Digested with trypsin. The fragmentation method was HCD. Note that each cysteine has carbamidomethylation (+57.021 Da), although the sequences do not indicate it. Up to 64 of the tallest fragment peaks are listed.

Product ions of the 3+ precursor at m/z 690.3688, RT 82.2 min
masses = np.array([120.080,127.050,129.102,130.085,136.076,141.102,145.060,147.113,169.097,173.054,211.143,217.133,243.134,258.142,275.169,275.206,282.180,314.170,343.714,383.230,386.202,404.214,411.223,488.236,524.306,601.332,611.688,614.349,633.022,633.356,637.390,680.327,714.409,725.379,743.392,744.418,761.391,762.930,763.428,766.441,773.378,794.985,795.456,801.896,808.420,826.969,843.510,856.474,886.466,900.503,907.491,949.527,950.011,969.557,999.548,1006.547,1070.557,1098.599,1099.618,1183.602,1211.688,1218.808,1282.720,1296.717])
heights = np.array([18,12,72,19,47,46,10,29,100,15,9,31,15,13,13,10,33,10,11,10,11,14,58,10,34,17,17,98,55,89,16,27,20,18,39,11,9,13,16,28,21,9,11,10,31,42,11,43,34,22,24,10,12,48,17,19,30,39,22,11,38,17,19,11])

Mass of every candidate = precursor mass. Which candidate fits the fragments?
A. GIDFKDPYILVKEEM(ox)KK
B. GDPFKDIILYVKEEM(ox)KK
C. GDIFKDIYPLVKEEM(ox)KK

Selected: B, GDPFKDIILYVKEEM(ox)KK. b and y ions matched to peaks: 9 for A, 15 for B and 7 for C.

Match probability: 99%
Peak labels:
120.080  immonium F
129.102  y1-H2O
130.085  y1-NH3
136.076  immonium Y
145.060  a2
147.113  y1
173.054  b2
275.206  y2
601.332  internal PFKDI
633.022  y15^3+
633.356  y15^3+ isotope
680.327  y5
744.418  y6-CH4SO
762.930  y12^2+
763.428  y12^2+ isotope
773.378  b7
808.420  y6
826.969  y13^2+
886.466  b8
900.503  y14^2+
907.491  y7
999.548  b9
1006.547  y16^2+
1070.557  y8
1296.717  y10